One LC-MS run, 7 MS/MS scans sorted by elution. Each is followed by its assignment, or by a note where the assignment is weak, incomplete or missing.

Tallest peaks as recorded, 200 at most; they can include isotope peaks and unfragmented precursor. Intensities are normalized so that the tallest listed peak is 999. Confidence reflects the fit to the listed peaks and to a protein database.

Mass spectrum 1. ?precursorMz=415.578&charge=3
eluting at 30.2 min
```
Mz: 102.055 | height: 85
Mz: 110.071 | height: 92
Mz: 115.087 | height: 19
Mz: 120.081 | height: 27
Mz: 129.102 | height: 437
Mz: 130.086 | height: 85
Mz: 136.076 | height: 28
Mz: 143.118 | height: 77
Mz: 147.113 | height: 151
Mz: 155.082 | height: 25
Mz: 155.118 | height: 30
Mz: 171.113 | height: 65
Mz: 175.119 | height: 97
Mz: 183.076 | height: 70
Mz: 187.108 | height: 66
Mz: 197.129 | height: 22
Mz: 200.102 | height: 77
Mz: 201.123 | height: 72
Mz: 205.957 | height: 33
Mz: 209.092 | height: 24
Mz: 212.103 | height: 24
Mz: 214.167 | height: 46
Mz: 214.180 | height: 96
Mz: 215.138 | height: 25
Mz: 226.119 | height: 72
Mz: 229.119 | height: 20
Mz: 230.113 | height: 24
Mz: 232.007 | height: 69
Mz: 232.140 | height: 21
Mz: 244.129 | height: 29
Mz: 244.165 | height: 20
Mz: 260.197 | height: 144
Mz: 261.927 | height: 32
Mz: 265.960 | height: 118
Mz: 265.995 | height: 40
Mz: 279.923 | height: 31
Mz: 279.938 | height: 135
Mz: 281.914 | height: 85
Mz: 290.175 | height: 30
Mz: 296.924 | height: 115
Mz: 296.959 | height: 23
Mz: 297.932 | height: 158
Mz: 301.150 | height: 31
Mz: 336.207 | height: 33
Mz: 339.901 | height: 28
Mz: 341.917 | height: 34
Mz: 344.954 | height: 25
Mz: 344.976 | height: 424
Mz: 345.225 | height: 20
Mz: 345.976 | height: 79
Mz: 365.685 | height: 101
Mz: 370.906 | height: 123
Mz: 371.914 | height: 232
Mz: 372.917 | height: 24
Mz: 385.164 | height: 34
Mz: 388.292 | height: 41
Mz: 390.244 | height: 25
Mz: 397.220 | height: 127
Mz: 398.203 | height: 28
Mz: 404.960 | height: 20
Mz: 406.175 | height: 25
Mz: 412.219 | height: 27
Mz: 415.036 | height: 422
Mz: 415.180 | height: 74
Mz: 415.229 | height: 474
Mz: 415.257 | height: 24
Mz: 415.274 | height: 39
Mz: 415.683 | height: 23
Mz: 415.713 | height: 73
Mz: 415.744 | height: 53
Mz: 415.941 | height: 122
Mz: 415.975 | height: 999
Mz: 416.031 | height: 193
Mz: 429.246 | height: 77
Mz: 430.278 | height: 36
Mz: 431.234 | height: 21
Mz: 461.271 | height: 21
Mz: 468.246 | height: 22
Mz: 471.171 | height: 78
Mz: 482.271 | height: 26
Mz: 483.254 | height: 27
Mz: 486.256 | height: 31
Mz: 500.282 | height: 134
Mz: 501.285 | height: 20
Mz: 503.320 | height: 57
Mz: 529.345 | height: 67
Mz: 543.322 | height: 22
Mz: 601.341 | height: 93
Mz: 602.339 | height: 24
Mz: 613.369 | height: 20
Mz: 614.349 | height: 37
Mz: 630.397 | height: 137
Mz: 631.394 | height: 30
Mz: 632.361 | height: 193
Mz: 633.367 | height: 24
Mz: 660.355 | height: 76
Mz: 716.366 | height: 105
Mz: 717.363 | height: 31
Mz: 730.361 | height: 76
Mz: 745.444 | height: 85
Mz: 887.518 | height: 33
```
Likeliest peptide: KTQAALEDKLK - 0.99
Cleavages seen: 8 of 10 | Protein: Actin filament-associated protein 1 (Afap1, Q80YS6) | Measured neutral mass: 1243.712 Da
Fragment annotation:
102.055 imm E
129.102 y1-H2O+
130.086 y1-NH3+
147.113 y1+
260.197 y2+
388.292 y3+
412.219 b4-NH3+
429.246 b4+
482.271 b5-H2O+
483.254 b5-NH3+
500.282 b5+
501.285 b5+ iso1
503.320 y4+
613.369 b6+
614.349 y5-H2O+
632.361 y5+
633.367 y5+ iso1
745.444 y6+
887.518 y8+

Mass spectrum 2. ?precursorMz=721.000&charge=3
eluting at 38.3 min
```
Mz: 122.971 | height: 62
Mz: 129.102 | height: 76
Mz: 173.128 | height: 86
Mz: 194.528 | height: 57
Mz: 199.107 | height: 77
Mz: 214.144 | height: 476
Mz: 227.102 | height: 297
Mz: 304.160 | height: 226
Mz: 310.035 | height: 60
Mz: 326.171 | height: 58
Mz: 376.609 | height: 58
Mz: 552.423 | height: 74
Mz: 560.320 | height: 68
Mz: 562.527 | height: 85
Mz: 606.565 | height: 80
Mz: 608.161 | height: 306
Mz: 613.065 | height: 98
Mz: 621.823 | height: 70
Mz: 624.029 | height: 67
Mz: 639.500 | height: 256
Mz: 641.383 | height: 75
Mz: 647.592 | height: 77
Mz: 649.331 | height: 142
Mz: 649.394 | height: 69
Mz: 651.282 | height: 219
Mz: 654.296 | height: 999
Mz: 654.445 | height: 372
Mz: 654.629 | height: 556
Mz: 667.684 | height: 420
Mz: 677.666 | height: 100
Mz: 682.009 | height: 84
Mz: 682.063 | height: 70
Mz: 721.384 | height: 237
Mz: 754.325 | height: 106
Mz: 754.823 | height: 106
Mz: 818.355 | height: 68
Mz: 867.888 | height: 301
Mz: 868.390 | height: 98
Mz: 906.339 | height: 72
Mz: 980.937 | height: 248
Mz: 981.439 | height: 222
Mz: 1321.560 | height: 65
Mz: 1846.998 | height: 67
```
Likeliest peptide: LSPEVQSVAESKGDEADDER - 0.90
Cleavages seen: 6 of 19 | Protein: Rho GTPase-activating protein 21 (Arhgap21, Q6DFV3) | Measured neutral mass: 2159.978 Da
Fragment annotation:
173.128 a2+
304.160 y2+
654.296 y18+++
654.629 y18+++ iso1
754.325 y14++
754.823 y14++ iso1
818.355 y15++
867.888 y16++
868.390 y16++ iso1
906.339 y8+
980.937 y18++
981.439 y18++ iso1

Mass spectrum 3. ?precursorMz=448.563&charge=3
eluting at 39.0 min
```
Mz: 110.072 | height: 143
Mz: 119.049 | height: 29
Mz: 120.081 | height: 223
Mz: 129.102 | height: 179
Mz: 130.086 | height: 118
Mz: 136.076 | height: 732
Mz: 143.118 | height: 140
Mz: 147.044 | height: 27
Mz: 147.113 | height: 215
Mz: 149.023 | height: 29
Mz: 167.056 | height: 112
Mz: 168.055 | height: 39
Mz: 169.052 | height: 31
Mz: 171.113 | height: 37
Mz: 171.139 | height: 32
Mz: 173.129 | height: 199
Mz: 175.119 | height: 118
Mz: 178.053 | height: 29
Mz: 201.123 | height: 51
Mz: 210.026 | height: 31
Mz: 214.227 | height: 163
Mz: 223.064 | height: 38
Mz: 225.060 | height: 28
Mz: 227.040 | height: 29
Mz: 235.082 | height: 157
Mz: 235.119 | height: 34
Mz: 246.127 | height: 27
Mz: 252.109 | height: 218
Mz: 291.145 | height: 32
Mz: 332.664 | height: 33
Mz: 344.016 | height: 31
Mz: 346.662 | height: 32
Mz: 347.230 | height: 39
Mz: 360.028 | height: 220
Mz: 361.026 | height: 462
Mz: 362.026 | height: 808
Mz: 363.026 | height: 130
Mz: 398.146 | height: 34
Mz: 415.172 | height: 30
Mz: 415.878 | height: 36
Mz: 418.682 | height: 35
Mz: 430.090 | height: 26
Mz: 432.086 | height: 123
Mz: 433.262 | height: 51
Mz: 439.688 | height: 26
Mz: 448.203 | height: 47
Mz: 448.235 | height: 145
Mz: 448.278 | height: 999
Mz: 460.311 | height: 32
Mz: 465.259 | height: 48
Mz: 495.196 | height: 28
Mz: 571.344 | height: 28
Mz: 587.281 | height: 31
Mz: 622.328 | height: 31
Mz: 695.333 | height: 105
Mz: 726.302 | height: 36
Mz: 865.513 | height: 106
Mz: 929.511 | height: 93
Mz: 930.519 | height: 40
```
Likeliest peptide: YNHPPM(ox)QLSLK - 0.90
Cleavages seen: 4 of 10 | Protein: DENN domain-containing protein 2B (Dennd2b, Q924W7) | Measured neutral mass: 1342.667 Da
Fragment annotation:
110.072 imm H
129.102 y1-H2O+
130.086 y1-NH3+
136.076 imm Y
147.113 y1+
347.230 y3+
398.146 b3-NH3+
415.172 b3+
433.262 y8-CH4SO++
460.311 y4+
465.259 y8++
495.196 b4-NH3+
571.344 y5-NH3+
865.513 y8-CH4SO+
929.511 y8+
930.519 y8+ iso1

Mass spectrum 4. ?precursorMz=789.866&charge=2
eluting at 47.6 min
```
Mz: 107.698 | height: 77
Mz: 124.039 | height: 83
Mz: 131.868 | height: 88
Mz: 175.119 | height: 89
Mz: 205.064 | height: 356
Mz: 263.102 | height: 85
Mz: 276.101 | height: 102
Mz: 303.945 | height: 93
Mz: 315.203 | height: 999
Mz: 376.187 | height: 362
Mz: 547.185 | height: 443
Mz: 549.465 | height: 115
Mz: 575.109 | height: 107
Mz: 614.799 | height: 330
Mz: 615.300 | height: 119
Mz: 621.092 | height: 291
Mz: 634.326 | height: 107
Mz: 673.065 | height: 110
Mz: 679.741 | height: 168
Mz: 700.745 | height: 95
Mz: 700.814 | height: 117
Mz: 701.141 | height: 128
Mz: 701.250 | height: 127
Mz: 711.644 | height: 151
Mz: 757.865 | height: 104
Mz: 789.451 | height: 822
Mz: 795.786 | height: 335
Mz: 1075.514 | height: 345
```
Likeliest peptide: GM(ox)ADIDIQDDKWR - 0.90
Cleavages seen: 4 of 12 | Protein: Rho GTPase-activating protein 21 (Arhgap21, Q6DFV3) | Measured neutral mass: 1577.717 Da
Fragment annotation:
175.119 y1+
205.064 b2+
276.101 b3+
757.865 prec-CH4SO++
1075.514 y8+

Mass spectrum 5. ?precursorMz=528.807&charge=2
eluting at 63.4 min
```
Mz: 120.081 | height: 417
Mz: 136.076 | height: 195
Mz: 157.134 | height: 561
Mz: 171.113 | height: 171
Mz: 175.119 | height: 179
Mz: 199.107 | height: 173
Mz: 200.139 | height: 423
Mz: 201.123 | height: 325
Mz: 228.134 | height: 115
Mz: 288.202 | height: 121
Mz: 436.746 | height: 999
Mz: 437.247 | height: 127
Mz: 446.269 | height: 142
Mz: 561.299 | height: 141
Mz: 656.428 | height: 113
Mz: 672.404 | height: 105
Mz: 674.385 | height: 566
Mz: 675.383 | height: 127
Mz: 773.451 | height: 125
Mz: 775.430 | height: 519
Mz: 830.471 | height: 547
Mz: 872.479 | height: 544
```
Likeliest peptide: ALPTLDSLAR - 0.99
Cleavages seen: 6 of 9 | Protein: Protein FAM110C (Fam110c, Q8VE94) | Measured neutral mass: 1055.599 Da
Fragment annotation:
157.134 a2+
171.113 int(PT-CO)
175.119 y1+
199.107 int(PT)
201.123 int(SL)
436.746 y8++
437.247 y8++ iso1
446.269 y4+
561.299 y5+
674.385 y6+
675.383 y6+ iso1
775.430 y7+
872.479 y8+

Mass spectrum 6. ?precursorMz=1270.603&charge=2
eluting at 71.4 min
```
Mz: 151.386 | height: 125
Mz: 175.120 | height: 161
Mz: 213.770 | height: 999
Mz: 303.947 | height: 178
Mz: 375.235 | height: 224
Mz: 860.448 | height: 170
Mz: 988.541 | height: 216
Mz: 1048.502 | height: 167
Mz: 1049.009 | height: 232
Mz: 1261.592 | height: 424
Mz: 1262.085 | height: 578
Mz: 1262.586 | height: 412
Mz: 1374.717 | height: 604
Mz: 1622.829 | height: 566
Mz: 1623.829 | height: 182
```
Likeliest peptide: SLEDESQETFGSLEKENLESLR - 0.90
Cleavages seen: 7 of 21 | Protein: Nestin (Nes, Q6P5H2) | Measured neutral mass: 2539.191 Da
Fragment annotation:
175.120 y1+
375.235 y3+
860.448 y7+
988.541 y8+
1048.502 y18++
1049.009 y18++ iso1
1261.592 prec-H2O++
1262.085 prec-H2O++ iso1
1262.586 prec-H2O++ iso2
1374.717 y12+
1622.829 y14+
1623.829 y14+ iso1

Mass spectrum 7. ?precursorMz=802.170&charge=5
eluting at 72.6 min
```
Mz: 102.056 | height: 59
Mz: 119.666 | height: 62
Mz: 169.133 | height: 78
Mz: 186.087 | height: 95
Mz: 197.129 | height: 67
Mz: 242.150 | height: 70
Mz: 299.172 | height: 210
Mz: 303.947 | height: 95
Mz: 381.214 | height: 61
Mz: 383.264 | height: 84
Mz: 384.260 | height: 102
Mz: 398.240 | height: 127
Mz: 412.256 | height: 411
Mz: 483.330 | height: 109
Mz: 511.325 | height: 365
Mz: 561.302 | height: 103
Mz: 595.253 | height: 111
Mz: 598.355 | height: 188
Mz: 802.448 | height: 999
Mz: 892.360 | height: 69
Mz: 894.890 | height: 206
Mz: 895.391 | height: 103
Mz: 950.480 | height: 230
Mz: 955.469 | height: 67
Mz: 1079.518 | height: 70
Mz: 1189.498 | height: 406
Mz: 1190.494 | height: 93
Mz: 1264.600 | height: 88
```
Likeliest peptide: VPAEPLDDLEGQPEQTGTLEVPVAQGM(ox)PEATEQDEDR - 0.60
Measured neutral mass: 4005.814 Da
Fragment annotation:
102.056 imm E
169.133 a2+
197.129 b2+
299.172 int(VAQ)
595.253 y10++
892.360 y7+
894.890 y16++
895.391 y16++ iso1
950.480 b9+
1079.518 b10+
1189.498 y10+
1190.494 y10+ iso1
1264.600 b12+

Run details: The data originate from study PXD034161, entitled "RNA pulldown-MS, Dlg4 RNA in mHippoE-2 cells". Derived from Mus musculus. Sample details: strain: mHippoE-2; material: hippocampal cell line lysate; extract: RNA pulldown, streptavidin-agarose, biotin elution. The enzyme used for digestion was trypsin. Note that the instrument was Q Exactive HF.